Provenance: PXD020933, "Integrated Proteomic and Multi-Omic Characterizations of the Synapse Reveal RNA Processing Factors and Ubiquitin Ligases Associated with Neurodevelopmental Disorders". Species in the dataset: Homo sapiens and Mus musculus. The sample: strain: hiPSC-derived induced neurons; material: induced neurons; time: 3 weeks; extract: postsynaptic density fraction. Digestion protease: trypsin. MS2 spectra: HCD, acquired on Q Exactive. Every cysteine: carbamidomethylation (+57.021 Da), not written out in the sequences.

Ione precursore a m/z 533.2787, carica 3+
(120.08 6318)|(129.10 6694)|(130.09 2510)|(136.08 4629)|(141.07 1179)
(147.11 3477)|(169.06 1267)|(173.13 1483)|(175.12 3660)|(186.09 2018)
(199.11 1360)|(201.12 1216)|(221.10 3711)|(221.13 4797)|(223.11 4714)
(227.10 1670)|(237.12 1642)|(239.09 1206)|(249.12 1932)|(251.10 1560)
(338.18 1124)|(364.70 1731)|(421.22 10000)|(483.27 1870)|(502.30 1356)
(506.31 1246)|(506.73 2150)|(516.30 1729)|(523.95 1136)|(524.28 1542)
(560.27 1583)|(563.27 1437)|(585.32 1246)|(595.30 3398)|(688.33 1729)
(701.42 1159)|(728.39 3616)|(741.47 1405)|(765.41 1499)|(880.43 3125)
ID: SYLTYDNPDILKR
Reliability: fairly high
Mods: none | Precursor mass error: -0.3 ppm | Explained intensity: 16% | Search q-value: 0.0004 | Protein: Pikachurin (EGFLAM, Q63HQ2) | Protein positions: 844-856 | Precursor neutral mass: 1596.814 Da | Residues whose order the peaks leave open: S1-Y2, L3-N7, P8-K12
Fragment assignments: 136.08 [immonium Y]; 175.12 [y1]; 223.11 [a2]; 251.10 [b2]; 741.47 [y6]